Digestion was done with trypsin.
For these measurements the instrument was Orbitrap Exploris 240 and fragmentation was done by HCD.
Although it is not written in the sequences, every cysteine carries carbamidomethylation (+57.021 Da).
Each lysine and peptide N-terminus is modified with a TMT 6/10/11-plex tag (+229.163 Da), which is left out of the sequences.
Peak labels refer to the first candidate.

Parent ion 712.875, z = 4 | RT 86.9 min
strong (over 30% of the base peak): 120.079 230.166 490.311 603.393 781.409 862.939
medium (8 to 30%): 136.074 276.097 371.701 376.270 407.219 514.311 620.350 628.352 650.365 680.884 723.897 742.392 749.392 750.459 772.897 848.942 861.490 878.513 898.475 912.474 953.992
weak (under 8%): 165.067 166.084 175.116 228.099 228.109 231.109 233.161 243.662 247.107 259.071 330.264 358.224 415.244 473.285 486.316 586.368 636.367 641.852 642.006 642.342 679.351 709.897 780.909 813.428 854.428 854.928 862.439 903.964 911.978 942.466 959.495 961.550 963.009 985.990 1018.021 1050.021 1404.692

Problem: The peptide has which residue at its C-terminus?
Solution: That is lysine (K).

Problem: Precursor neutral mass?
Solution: That works out to 2847.471 Da: (m/z − 1.00728) × 4.

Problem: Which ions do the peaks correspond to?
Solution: 376.27 [y1], 490.31 [y2], 603.39 [y3], 750.46 [y4], 878.51 [y5], 358.22 [b1], 415.24 [b2], 514.31 [b3], 628.35 [b4], 742.39 [b5], 813.43 [b6], 942.47 [b7], 650.37 [b8^2], 723.90 [b9^2], 781.41 [b10^2], 862.94 [b11^2], 912.47 [b12^2], 985.99 [b13^2], 1050.02 [b14^2], 473.29 [y2-17], 586.37 [y3-17], 861.49 [y5-17], 961.55 [y6-64], 641.85 [b8-17^2], 772.90 [b10-17^2], 854.43 [b11-17^2], 903.96 [b12-17^2], 486.32 [a3], 247.11 [internal-VM[+15.9949]], 276.10 [internal-M[+15.9949]Q], 620.35 [internal-KFD], 749.39 [internal-EKFD], 120.08 [imm(F)], 136.07 [imm(Y)], 230.17 [tag ion], 854.93 [b11-17^2 isotope]

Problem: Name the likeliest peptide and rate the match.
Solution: {"QGVNNAEKFDYVM[+15.9949]QFLNK": 0.99}